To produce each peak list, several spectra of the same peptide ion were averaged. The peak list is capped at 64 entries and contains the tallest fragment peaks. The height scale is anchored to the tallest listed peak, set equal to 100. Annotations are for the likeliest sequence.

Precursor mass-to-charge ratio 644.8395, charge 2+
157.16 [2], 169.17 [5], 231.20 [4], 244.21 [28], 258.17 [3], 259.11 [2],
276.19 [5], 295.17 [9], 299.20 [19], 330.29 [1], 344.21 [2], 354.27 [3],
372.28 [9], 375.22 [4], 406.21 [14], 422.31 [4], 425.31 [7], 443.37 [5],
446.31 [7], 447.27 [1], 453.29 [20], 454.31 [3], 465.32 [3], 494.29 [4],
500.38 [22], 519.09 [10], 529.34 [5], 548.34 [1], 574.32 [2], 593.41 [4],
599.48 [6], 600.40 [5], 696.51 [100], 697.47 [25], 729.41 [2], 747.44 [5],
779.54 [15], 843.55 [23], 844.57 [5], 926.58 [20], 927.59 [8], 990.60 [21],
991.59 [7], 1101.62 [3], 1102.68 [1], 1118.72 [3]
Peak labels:
* 244.21 = y2
* 372.28 = y4
* 443.37 = y5
* 500.38 = y6
* 599.48 = y7
* 696.51 = y8
* 843.55 = y9
* 422.31 = y9++
* 990.60 = y10
* 1118.72 = y11
* 299.20 = b3
* 446.31 = b4
* 593.41 = b5
* 354.27 = y4-H2O
* 425.31 = y5-H2O
* 1101.62 = y11-NH3
* 447.27 = b4 isotope
* 697.47 = y8 isotope
* 844.57 = y9 isotope
* 991.59 = y10 isotope
* 1102.68 = y11-NH3 isotope
Proposed peptide: VAQFM(ox)PVGAGAPK (confidence 99%)
PTMs: oxidation on M5
Organism: Zea mays
Order not fixed by the main ion series: V1-A2, G10-A11, P12-K13

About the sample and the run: Sample source (organism): Zea mays. Ion dissociation was performed by HCD. Fragment masses are of low resolution, good to about 0.5 m/z.